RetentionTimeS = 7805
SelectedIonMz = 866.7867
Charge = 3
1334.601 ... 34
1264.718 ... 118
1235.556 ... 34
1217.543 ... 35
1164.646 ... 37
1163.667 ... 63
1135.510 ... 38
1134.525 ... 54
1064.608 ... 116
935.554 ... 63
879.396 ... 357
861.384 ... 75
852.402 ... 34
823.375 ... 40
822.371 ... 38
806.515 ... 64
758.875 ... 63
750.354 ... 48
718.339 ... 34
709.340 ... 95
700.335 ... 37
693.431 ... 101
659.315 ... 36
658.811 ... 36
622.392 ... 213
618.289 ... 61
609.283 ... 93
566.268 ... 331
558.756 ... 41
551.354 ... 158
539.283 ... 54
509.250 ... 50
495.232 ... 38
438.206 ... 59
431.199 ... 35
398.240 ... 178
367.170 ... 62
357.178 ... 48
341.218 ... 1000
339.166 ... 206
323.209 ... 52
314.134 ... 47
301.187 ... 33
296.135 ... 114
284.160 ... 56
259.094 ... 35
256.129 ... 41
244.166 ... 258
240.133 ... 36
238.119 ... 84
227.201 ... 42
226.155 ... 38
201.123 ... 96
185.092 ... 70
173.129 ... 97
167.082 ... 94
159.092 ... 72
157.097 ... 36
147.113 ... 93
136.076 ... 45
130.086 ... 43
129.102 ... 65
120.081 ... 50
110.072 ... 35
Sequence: TH[Carbamidomethyl]AAGAPSEPSATVTVEELAAPLPPK [low, 40%] or [Carbamidomethyl]-THAAGAPSEPSATVTVEELAAPLPPK [very low, 35%]
Marked peaks (first sequence): y1 147.113, y2 244.166, y3 341.218, y5 551.354, y6 622.392, y7 693.431, y8 806.515, y9 935.554, y10 1064.608, y11 1163.667, y12 1264.718, b2 296.135, b3 367.170, b4 438.206, b5 495.232, b6 566.268, b8 750.354, b9 879.396, b12 1134.525, b13 1235.556, b13++ 618.289, b15++ 718.339, y1-H2O 129.102, y1-NH3 130.086, y2-H2O 226.155, y3-H2O 323.209, b9-H2O 861.384, b9-H2O++ 431.199, b12-H2O++ 558.756, b13-H2O 1217.543, b13-H2O++ 609.283, b14-H2O++ 658.811, b15-H2O++ 709.340, b16-H2O++ 758.875, internal PS-CO 157.097, internal PS-H2O 167.082, internal TV-CO 173.129, internal PS 185.092, internal TV 201.123, internal APS-H2O 238.119, internal AAP 240.133, internal APS 256.129, internal EE 259.094, internal PSE 314.134, internal PSAT 357.178, H immonium 110.072, b14-H2O++ M+1 659.315

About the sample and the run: The sample under study is from Canis lupus familiaris. Conditions of this sample: material: serum; extract: SCX elution 100 mM NH4HCO3. For digestion, trypsin was used. The mass spectrometer used for acquisition was Q Exactive.